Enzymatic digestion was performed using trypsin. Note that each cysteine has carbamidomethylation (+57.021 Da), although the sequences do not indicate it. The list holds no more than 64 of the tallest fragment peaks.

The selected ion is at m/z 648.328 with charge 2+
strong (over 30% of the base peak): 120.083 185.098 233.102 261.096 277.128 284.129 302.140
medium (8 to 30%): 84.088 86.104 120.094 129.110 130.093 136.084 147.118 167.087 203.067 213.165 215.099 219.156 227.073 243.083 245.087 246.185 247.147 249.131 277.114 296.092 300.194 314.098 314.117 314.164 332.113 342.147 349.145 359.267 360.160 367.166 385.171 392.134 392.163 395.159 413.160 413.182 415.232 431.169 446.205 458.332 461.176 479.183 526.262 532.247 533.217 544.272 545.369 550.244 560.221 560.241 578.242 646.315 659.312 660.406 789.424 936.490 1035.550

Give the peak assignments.
y1 +K 147.12, y2 +V 246.19, y3 +I 359.27, y4 +V 458.33, y5 +S 545.37, y6 +D 660.41, y7 +E 789.42, y8 +F 936.49, y9 +V 1035.55, b2 +EM 261.10, b3 +V 360.16, b2-H2O 243.08, b3-H2O 342.15, a2 233.10, int(DSV-H2O) 284.13, int(SVI) 300.19, int(DSV) 302.14, int(EDS-H2O) 314.10, int(EDS) 332.11, int(FEDS) 479.18, imm(F) 120.08

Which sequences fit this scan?
EMVFEDSVIVK (confidence 99%)

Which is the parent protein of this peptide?
ATP-binding protein (DB721_08495, A0A7Z6SR14, Helicobacter pylori), residues 240 to 250; number of other genes with the same peptide: 23.

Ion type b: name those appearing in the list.
b2 and b3.